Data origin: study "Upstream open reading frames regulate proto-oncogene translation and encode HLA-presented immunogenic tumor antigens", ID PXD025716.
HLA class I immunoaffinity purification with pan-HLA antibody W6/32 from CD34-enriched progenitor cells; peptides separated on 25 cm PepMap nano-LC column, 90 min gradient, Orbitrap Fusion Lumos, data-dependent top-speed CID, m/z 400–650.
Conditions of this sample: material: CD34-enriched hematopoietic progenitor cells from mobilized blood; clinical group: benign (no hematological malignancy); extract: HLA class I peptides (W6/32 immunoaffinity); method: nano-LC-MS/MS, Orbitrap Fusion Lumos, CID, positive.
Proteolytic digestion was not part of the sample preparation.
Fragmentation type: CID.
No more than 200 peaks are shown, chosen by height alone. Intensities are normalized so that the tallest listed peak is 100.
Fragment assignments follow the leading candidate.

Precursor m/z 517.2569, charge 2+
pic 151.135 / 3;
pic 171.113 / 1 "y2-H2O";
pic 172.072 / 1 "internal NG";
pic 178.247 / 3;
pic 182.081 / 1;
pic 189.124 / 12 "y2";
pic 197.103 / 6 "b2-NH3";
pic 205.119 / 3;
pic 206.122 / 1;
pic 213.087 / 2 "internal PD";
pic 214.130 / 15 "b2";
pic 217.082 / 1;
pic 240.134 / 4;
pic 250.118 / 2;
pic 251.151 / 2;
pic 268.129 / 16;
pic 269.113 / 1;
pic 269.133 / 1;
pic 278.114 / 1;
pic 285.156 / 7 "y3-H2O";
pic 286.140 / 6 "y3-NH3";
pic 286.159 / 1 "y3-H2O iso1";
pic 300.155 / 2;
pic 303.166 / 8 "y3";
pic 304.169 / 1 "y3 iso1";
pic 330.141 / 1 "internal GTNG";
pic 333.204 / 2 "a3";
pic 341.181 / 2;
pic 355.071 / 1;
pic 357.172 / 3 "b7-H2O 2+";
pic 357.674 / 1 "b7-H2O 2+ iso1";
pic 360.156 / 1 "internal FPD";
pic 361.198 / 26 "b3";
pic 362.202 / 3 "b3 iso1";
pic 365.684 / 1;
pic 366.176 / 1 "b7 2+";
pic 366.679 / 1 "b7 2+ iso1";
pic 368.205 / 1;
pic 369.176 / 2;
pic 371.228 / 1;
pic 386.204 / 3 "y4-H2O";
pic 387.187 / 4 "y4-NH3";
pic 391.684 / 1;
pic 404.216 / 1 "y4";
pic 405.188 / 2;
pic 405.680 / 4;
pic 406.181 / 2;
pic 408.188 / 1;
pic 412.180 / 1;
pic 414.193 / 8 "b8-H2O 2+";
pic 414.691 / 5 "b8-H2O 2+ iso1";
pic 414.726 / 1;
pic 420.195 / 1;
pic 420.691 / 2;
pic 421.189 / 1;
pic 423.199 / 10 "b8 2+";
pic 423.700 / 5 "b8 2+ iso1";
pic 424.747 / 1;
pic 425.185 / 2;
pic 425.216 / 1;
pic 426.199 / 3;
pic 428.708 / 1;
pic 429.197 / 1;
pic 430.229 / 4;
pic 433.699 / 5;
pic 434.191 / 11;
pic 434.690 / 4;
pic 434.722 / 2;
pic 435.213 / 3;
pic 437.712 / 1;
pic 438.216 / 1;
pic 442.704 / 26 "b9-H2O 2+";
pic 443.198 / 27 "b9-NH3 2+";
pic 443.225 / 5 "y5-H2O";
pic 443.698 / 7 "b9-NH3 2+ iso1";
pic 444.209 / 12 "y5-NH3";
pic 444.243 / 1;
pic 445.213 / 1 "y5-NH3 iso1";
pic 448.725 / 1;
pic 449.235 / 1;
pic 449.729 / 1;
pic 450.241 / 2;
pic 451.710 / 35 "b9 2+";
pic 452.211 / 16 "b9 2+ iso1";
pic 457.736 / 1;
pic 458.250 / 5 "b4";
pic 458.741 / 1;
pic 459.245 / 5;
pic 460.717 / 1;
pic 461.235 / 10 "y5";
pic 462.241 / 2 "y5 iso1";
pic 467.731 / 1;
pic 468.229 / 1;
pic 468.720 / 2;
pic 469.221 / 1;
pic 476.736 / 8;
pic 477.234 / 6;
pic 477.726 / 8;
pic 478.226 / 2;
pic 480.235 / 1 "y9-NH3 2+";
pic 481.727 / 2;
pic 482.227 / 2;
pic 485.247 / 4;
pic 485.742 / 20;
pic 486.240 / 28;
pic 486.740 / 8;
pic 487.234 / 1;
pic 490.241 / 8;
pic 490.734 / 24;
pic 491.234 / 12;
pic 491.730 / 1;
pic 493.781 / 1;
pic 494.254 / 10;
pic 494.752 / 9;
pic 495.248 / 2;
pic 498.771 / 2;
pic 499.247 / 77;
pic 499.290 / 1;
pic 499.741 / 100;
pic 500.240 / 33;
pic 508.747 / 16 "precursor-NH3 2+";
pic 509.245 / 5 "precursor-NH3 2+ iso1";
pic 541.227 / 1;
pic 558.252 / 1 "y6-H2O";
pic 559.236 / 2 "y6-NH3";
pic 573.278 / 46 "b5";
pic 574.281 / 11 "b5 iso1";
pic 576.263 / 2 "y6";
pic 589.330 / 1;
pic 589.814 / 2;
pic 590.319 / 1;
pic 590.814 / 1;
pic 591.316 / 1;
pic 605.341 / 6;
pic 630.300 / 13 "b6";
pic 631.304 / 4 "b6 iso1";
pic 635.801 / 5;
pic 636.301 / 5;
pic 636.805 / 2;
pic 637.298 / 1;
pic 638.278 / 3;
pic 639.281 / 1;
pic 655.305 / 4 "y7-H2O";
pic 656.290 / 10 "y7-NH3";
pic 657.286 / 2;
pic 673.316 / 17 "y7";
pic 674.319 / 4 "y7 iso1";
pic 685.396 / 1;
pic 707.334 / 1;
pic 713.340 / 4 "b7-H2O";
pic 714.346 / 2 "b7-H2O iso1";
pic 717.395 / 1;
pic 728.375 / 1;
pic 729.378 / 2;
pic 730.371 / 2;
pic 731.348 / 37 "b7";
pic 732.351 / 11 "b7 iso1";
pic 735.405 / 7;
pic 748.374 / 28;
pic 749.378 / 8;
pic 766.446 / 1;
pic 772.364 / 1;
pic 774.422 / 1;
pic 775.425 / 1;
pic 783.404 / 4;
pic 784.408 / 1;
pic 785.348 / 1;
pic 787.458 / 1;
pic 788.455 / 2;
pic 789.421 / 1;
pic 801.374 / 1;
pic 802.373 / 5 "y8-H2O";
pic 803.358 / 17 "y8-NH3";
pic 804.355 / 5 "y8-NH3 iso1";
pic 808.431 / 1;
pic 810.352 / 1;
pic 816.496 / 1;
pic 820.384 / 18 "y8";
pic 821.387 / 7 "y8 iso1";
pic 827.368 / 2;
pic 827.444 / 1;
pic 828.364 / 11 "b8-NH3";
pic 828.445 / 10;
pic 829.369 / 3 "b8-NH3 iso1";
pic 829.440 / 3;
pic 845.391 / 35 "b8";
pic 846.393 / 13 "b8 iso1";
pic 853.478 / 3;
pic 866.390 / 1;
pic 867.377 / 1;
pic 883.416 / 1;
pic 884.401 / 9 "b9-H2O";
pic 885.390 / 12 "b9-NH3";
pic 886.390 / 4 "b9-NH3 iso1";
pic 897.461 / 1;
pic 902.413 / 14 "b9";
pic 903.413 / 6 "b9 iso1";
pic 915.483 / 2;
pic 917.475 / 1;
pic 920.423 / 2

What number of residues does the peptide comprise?
It contains 10 residues.

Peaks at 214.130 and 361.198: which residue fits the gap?
It works out to 147.068, which fits phenylalanine (F) (residue mass 147.068).

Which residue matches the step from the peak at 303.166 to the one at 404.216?
The distance between the peaks is 101.050, which fits the residue mass of threonine (T), 101.048.

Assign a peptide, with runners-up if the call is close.
GRFPDGTNGL
ID confidence: 99%